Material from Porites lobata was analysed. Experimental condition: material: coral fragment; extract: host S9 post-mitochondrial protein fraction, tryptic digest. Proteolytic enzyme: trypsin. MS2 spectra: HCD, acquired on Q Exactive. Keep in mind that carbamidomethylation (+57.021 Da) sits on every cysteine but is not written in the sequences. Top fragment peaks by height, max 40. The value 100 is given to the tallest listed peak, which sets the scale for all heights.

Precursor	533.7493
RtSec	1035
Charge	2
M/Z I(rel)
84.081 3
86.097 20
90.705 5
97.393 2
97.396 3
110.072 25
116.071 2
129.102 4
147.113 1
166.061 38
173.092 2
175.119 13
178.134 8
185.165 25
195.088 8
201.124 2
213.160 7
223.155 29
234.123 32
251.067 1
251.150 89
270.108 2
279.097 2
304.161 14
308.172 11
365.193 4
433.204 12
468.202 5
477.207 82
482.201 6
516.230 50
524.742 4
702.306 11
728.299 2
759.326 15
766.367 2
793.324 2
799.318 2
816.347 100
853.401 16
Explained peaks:
* 816.347 = y8
* 251.150 = b2
* 477.207 = y9++
* 223.155 = a2
* 110.072 = immonium H
* 86.097 = immonium L/I
* 759.326 = y7
* 304.161 = y2
* 175.119 = y1
* 433.204 = y3
* 308.172 = b3
* 702.306 = y6
* 195.088 = int. HG
* 468.202 = y9-H2O++
* 524.742 = precursor-H2O++
* 365.193 = b4
* 799.318 = y8-NH3
* 270.108 = int. PGD
Sequence: LHGGPGDEER (99%)
Formula: C43H67N15O17 | Calculated monoisotopic mass: 1065.4839 Da | Source protein: Superoxide dismutase copper/zinc binding domain-containing protein (PLOB_00032396, A0ABN8P1B3) | Order not shown by the fragments: P5-D7